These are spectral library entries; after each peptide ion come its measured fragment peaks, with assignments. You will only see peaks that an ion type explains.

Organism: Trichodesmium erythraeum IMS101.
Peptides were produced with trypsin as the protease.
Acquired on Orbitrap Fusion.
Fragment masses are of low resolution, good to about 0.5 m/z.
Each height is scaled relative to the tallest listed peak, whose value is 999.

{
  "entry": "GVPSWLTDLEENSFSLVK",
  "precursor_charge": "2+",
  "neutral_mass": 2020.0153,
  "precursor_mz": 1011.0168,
  "mz": [147.1,159.1,228.2,341.2,428.1,446.2,527.2,593.3,680.3,724.4,794.4,795.3,923.4,924.5,1052.5,1165.6,1280.6,1381.6,1494.7],
  "ab": [318,999,350,332,381,411,289,321,344,308,506,270,374,274,601,380,395,859,284],
  "label": ["y1","imm(W)","y2-H2O","b4 or y3-H2O","y4-H2O","y4","b5","y5","y6","b7-NH3","y7","y7 M+1","y8","y8 M+1","y9","y10","y11","y12","y13"]
}
Reliability: confident, 99%